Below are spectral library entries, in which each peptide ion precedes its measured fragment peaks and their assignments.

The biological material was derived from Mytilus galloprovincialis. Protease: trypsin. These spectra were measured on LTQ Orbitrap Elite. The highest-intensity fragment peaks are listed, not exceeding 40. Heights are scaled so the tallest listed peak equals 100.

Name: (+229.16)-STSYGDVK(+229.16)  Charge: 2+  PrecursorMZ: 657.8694
136.075=3 (imm. Y)
173.149=5
175.119=4
186.153=6
188.160=5
230.170=58 (cleaved tag)
251.247=62
253.254=100
255.145=14
255.248=64
255.261=77
257.255=51
259.261=61
259.274=31
261.269=70
272.171=4
289.207=8 (a1)
317.175=12
317.202=12 (b1)
351.312=4
376.275=17 (y1)
390.256=4 (a2)
418.249=7 (b2)
475.344=22 (y2)
477.287=5 (a3)
487.271=3 (b3-H2O)
505.282=12 (b3)
640.349=8 (a4)
647.392=11 (y4)
668.345=6 (b4)
725.368=3 (b5)
810.454=6 (y5)
840.394=30 (b6)
897.490=4 (y6)
939.460=4 (b7)
998.526=3 (y7)
1085.564=3
1156.603=5
1157.600=10
1159.608=15
Probability: 99%

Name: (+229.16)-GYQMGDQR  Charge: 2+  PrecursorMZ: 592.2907
101.071=7 (imm. Q)
110.071=9
116.071=6
136.076=16 (imm. Y)
158.092=8 (y1-NH3)
175.119=27 (y1)
227.103=6
230.170=33 (cleaved tag)
251.248=50
252.098=6
253.242=43
253.254=46
255.249=50
255.261=34
257.255=40
259.197=6 (a1)
259.262=38
259.274=32
268.141=9
269.125=10
286.151=18 (y2-NH3)
287.192=16 (b1)
292.129=7
303.178=100 (y2)
376.276=7
422.260=15 (a2)
450.255=19 (b2)
467.282=11
550.318=11 (a3)
578.313=31 (b3)
633.413=8
709.351=8 (b4)
766.375=8 (b5)
809.417=7
881.404=20 (b6)
954.407=6
1025.443=7
1026.444=20
1028.458=21
1183.568=7 (precursor)
Probability: 99%